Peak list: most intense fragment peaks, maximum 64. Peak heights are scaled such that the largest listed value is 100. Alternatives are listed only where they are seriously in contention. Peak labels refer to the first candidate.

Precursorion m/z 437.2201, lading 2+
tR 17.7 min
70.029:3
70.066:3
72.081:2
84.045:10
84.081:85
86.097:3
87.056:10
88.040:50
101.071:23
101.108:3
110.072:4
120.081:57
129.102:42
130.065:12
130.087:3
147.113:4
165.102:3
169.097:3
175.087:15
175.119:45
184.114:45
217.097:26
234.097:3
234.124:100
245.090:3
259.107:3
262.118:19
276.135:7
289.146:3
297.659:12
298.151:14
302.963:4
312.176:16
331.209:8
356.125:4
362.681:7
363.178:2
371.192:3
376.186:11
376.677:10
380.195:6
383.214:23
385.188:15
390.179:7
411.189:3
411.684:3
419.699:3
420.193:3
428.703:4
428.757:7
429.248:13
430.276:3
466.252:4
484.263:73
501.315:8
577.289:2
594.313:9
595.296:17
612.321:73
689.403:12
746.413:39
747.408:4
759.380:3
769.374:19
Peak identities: y1 175.119, y2 312.176, y3 383.214, y4 484.263, y5 612.321, y6 759.380, y6++ 380.195, b2 262.118, b3 390.179, y4-H2O 466.252, y5-H2O 594.313, y5-NH3 595.296, y5-H2O++ 297.659, y5-NH3++ 298.151, y6-H2O++ 371.192, b2-NH3 245.090, a1 87.056, a2 234.124, precursor-NH3++ 428.703, int FQ 276.135, imm. Q-NH3 84.045, imm. Q 101.071, imm. H 110.072, imm. F 120.081
Leading candidate: NFQTAHR
Reliability: probable
Not ruled out: none
Molecular formula: C37H56N14O11
Precursor error: +0.4 ppm
Share of listed intensity explained: 52%
Measured neutral mass: 872.426 Da
Stretches of unproven order: none

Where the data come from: Origin (species): Homo sapiens. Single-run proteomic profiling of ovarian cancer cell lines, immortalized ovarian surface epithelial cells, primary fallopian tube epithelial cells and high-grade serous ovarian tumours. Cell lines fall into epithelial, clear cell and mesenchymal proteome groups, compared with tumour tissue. The sample: material: high-grade serous ovarian tumour tissue; clinical group: high-grade serous ovarian cancer. Cleavage enzyme: trypsin. Precursors were fragmented using HCD.